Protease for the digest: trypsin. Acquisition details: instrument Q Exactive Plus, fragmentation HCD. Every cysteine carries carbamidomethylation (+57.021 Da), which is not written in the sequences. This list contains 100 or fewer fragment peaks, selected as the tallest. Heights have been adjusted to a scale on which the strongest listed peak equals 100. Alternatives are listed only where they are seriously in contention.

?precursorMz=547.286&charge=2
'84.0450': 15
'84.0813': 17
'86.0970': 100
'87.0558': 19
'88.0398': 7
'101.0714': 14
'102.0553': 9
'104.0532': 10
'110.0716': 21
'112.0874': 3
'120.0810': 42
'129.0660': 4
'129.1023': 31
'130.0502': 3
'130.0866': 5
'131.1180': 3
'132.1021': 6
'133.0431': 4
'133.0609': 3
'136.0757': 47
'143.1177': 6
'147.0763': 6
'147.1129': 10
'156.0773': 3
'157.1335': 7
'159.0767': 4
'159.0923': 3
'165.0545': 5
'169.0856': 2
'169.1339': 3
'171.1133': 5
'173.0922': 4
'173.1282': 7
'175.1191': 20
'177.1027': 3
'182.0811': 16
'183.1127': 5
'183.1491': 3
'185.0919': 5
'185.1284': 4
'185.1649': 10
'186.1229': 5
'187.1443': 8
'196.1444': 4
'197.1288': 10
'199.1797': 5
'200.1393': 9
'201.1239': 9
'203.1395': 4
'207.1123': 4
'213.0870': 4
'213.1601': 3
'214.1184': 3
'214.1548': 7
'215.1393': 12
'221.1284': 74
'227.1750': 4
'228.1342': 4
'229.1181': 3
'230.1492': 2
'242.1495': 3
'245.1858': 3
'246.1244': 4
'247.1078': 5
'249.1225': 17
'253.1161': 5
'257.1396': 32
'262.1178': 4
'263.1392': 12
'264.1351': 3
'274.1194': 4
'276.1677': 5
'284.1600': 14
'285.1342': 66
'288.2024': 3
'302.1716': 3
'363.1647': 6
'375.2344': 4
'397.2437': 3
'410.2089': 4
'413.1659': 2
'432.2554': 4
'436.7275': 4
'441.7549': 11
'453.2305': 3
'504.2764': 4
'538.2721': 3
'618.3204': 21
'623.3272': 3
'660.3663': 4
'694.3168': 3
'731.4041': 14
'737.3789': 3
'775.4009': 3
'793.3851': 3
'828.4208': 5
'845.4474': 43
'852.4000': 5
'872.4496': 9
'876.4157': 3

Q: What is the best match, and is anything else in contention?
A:
* TFNINEVTR [99%]

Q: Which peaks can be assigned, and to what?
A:
84.0450 imm E-H2O
86.0970 imm L/I
87.0558 imm N
102.0553 imm E
112.0874 imm R-NH3
120.0810 imm F
175.1191 y1
221.1284 a2
249.1225 b2
276.1677 y2
363.1647 b3
375.2344 y3
504.2764 y4
618.3204 y5
731.4041 y6
828.4208 y7-NH3
845.4474 y7

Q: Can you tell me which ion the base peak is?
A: What appears at m/z 86.0970 is imm L/I, namely the immonium ion of leucine or isoleucine.

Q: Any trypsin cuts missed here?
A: No site was missed.

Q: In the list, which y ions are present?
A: y1, y2, y3, y4, y5, y6 and y7.